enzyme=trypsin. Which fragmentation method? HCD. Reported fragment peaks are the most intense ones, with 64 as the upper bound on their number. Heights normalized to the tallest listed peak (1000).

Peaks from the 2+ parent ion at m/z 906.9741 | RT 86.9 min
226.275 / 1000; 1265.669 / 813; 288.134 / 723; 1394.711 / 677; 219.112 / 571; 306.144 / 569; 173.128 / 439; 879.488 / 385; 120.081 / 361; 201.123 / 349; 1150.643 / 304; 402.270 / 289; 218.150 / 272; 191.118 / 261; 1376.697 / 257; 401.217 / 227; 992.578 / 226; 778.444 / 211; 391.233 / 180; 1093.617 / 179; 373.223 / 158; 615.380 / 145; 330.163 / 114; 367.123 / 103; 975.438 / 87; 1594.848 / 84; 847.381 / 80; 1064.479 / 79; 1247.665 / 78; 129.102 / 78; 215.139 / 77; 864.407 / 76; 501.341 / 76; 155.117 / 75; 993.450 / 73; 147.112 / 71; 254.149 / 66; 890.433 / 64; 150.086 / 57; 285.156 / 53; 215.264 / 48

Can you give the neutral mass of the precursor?
The calculation (m/z − 1.00728) × 2 returns 1811.934 Da.

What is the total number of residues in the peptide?
17 amino acid residues.

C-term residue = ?
K = lysine.

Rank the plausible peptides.
FASIEN(+0.98)GTLTYNVAIAK
Chance of being right: 99%
Could also be: none

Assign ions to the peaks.
F immonium 120.081, y1-H2O 129.102, y1 147.112, a2 191.118, y2-NH3 201.123, TL internal 215.139, y2 218.150, b2 219.112, NVA internal 285.156, b3-H2O 288.134, b3 306.144, SIE internal 330.163, b4-H2O 401.217, y4 402.270, y5 501.341, y6 615.380, y7 778.444, y8 879.488, y9 992.578, y10 1093.617, y11 1150.643, y12-H2O 1247.665, y12 1265.669, y13-H2O 1376.697, y13 1394.711

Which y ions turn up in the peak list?
y1, y2, y4, y5, y6, y7, y8, y9, y10, y11, y12 and y13.

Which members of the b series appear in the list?
b2 and b3.

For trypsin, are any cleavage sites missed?
The peptide contains none.